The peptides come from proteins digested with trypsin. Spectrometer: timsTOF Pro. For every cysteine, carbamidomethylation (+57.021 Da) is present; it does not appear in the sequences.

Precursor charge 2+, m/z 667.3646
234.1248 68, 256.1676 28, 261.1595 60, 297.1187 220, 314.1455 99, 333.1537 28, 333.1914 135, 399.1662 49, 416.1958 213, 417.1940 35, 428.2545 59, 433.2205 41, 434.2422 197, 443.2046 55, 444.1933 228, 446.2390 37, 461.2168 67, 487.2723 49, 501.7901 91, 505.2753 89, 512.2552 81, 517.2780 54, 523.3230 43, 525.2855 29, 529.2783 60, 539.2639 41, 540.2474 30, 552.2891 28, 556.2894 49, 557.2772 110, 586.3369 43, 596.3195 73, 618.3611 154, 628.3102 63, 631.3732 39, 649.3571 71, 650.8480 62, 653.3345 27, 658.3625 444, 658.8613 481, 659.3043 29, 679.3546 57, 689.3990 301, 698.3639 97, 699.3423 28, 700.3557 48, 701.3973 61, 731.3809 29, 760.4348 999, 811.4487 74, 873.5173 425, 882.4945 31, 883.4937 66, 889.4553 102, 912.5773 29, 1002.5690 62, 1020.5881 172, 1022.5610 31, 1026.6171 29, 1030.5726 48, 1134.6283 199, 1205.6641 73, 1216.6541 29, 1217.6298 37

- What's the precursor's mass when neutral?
  It is 1332.715 Da, since (m/z − 1.00728) × 2 gives that value.

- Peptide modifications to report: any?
  No, nothing to report.

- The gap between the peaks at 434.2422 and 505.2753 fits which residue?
  A residue mass of 71.0371, that of alanine (A), matches the observed gap of 71.0331.

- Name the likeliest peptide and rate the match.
  QANFIAALATWK
Match probability: 0.99
Alternatives: none

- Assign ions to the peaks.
  256.17: int(IAA)
261.16: int(FI)
297.12: b3-NH3
314.15: b3
333.15: int(ANF)
333.19: y2
428.25: y8-H2O^2
433.22: a4
434.24: y3
443.20: b4-H2O
446.24: int(ANFI)
461.22: b4
501.79: y9-H2O^2
505.28: y4
556.29: b5-H2O
557.28: b5-NH3
618.36: y5
628.31: b6-NH3
658.36: p-H2O^2
658.86: p-H2O^2 M+1
689.40: y6
698.36: b7-H2O
699.34: b7-NH3
760.43: y7
811.45: b8-H2O
873.52: y8
1002.57: y9-H2O
1020.59: y9
1134.63: y10
1205.66: y11